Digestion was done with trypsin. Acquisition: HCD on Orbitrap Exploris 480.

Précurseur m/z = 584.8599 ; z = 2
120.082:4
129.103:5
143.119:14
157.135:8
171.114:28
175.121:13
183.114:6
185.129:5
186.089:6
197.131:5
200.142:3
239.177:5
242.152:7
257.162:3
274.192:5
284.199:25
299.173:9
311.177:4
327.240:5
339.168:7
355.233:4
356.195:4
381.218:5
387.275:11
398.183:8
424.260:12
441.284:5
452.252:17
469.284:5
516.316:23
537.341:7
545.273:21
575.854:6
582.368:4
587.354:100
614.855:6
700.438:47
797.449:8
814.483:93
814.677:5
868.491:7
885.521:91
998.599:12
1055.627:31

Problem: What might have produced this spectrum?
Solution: {"LGLANLAELVR": "99%"}

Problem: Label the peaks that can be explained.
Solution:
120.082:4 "?"
129.103:5 "?"
143.119:14 "a2"
157.135:8 "LA-CO internal"
171.114:28 "b2"
175.121:13 "y1"
183.114:6 "?"
185.129:5 "LA internal"
186.089:6 "AN internal"
197.131:5 "?"
200.142:3 "?"
239.177:5 "?"
242.152:7 "GLA internal"
257.162:3 "y2-NH3"
274.192:5 "y2"
284.199:25 "b3"
299.173:9 "LAN internal"
311.177:4 "?"
327.240:5 "a4"
339.168:7 "?"
355.233:4 "b4"
356.195:4 "GLAN internal"
381.218:5 "?"
387.275:11 "y3"
398.183:8 "?"
424.260:12 "?"
441.284:5 "a5"
452.252:17 "b5-NH3"
469.284:5 "b5"
516.316:23 "y4"
537.341:7 "?"
545.273:21 "?"
575.854:6 "p-H2O 2+"
582.368:4 "b6"
587.354:100 "y5"
614.855:6 "?"
700.438:47 "y6"
797.449:8 "y7-NH3"
814.483:93 "y7"
814.677:5 "?"
868.491:7 "y8-NH3"
885.521:91 "y8"
998.599:12 "y9"
1055.627:31 "y10"